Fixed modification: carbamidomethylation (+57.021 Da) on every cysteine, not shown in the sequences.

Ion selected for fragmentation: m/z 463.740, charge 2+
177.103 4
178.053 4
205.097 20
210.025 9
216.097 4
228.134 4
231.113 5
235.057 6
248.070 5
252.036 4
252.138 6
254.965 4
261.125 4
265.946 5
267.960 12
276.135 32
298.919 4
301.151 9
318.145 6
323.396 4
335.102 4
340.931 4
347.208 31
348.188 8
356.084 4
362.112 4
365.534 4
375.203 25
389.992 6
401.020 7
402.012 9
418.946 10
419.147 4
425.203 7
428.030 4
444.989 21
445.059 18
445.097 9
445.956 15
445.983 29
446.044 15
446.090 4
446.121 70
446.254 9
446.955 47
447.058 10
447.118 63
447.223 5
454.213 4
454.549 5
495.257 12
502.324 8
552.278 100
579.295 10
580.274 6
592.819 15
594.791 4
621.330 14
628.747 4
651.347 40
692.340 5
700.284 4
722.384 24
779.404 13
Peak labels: 348.188 y3 +SNK, 495.257 y4 +F, 552.278 y5 +G, 651.347 y6 +V, 722.384 y7 +A, 779.404 y8 +G, 205.097 b2 +FG, 276.135 b3 +A, 375.203 b4 +V, 579.295 b6 +GF, 177.103 a2, 347.208 a4, 228.134 GAV internal
Plausible peptides:
#1 FGAVGFSNK (prob. 0.99)
Modified residues: none
Elemental formula: C43H63N11O12
Calculated mass: 925.4658 Da
Matched intensity: 37%
Bond coverage: 6 of 8
Neutral mass: 925.465 Da
Cleavage: one end was not made by the enzyme
Stretches of unproven order: S7-K9

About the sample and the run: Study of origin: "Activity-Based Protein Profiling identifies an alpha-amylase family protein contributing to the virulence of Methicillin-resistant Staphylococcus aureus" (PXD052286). The sample under study is from Staphylococcus aureus. Sample details: strain: USA300 JE2; material: cells; medium: tryptic soy agar with 100 mM MgCl2; time: 24 h growth; extract: streptavidin enrichment of probe-labelled proteins. Proteolysis was carried out with trypsin. Run on LTQ Orbitrap, fragmented with CID.